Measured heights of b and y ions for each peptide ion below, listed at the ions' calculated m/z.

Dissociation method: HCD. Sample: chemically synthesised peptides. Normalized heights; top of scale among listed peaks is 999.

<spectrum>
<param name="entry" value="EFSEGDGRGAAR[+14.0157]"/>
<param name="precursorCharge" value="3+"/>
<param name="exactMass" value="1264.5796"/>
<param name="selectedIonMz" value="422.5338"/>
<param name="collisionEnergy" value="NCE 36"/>
<Mz>189.1346 260.1717 272.6693 301.1801 331.2088 358.6935 387.2043 388.2303 451.7256 495.2416 568.7758</Mz>
<ab>180 30 10 999 30 70 470 230 230 669 30</ab>
<annotation>"y1" "y2" "y5^2" "y6^2" "y3" "y7^2" "y8^2" "y4" "y9^2" "y10^2" "y11^2"</annotation>
</spectrum>

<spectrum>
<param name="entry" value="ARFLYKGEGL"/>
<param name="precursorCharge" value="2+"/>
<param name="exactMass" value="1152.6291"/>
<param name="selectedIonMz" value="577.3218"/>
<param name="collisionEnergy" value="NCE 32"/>
<Mz>132.1019 189.1234 228.1455 318.1660 375.2139 418.7425 483.2638 488.2980 503.2824 511.7745 541.8033 651.3613 666.3457 779.4563 836.4777 926.4982 965.5203 1022.5418</Mz>
<ab>170 460 140 40 60 300 729 430 310 310 20 999 150 969 230 100 130 40</ab>
<annotation>"y1" "y2" "b2" "y3" "b3" "b7^2" "b8^2" "b4" "y5" "b9^2" "y9^2" "b5" "y6" "b6" "b7" "y8" "b8" "b9"</annotation>
</spectrum>

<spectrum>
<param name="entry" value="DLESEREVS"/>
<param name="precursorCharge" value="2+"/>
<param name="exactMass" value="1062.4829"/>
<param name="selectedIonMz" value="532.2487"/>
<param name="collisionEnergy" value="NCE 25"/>
<Mz>106.0499 205.1183 229.1183 358.1609 365.6719 418.1932 430.1932 445.1929 474.7353 479.7274 490.2620 619.3046 706.3366 730.3366 835.3792 859.3792 958.4476</Mz>
<ab>290 40 609 160 20 50 170 30 50 190 70 110 779 120 999 569 340</ab>
<annotation>"y1" "y2" "b2" "b3" "b6^2" "y7^2" "b7^2" "b4" "y8^2" "b8^2" "y4" "y5" "y6" "b6" "y7" "b7" "b8"</annotation>
</spectrum>

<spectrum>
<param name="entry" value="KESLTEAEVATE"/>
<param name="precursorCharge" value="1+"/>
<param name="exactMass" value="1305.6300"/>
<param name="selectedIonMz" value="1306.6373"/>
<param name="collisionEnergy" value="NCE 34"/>
<Mz>249.1081 258.1448 320.1452 345.1768 458.2609 559.3086 688.3512 759.3883 888.4309 987.4993 1058.5364 1159.5841</Mz>
<ab>40 220 20 100 170 200 440 579 999 859 460 130</ab>
<annotation>"y2" "b2" "y3" "b3" "b4" "b5" "b6" "b7" "b8" "b9" "b10" "b11"</annotation>
</spectrum>

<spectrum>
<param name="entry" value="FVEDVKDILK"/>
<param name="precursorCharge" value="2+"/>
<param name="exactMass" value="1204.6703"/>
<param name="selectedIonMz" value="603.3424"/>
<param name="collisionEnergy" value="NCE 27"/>
<Mz>147.1128 247.1441 260.1969 373.2809 376.1867 415.7527 480.2740 488.3079 491.2137 529.8082 590.2820 616.4028 715.4713 830.4982 833.4039 946.4880 959.5408 1058.6093 1059.5721</Mz>
<ab>190 380 50 80 50 20 310 60 100 250 40 120 120 260 110 120 999 110 180</ab>
<annotation>"y1" "b2" "y2" "y3" "b3" "y7^2" "y8^2" "y4" "b4" "y9^2" "b5" "y5" "y6" "y7" "b7" "b8" "y8" "y9" "b9"</annotation>
</spectrum>

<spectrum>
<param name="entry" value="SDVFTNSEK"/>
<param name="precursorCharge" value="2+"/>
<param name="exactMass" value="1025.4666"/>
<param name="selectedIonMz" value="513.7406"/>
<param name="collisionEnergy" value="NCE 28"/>
<Mz>147.1128 203.0663 276.1554 302.1347 363.1874 412.7111 449.2031 477.2303 578.2780 725.3464 824.4149 939.4418</Mz>
<ab>20 300 20 230 50 80 20 80 460 999 370 40</ab>
<annotation>"y1" "b2" "y2" "b3" "y3" "y7^2" "b4" "y4" "y5" "y6" "y7" "y8"</annotation>
</spectrum>